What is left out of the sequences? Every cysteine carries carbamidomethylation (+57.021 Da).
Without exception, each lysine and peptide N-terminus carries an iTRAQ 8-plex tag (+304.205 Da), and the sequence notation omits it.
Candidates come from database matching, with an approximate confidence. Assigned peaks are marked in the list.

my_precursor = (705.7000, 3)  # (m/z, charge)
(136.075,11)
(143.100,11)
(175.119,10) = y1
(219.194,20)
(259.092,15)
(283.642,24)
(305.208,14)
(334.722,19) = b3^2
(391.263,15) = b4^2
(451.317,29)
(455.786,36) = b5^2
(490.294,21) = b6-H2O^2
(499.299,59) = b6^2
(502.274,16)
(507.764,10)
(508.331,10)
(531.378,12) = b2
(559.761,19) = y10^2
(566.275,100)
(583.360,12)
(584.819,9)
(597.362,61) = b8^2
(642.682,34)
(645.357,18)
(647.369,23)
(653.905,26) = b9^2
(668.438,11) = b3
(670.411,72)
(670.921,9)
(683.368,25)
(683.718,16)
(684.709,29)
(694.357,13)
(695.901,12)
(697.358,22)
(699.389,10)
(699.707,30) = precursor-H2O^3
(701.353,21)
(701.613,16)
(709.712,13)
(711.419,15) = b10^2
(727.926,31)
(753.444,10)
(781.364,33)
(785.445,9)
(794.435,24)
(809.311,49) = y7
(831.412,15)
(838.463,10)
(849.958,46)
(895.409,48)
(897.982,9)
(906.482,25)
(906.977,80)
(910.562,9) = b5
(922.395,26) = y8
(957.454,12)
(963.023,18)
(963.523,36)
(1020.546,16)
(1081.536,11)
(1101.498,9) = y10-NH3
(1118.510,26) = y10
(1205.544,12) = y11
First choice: LIHLESPVLN[+0.9840]GAEM[+15.9949]DR [probable]
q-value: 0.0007
Protein match: glutamate synthase (ferredoxin) (PHATRDRAFT_56605, B7FPU3)
Residues: 656-671
Taxon: Phaeodactylum tricornutum

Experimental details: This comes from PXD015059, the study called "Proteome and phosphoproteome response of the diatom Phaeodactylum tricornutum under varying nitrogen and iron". organism=Phaeodactylum tricornutum. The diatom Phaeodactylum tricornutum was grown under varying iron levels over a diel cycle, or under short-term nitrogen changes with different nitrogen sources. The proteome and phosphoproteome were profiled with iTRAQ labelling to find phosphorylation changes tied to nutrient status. Conditions of this sample: material: cells. Proteins were subjected to digestion with trypsin. The experiment used LTQ Orbitrap Velos as its mass spectrometer.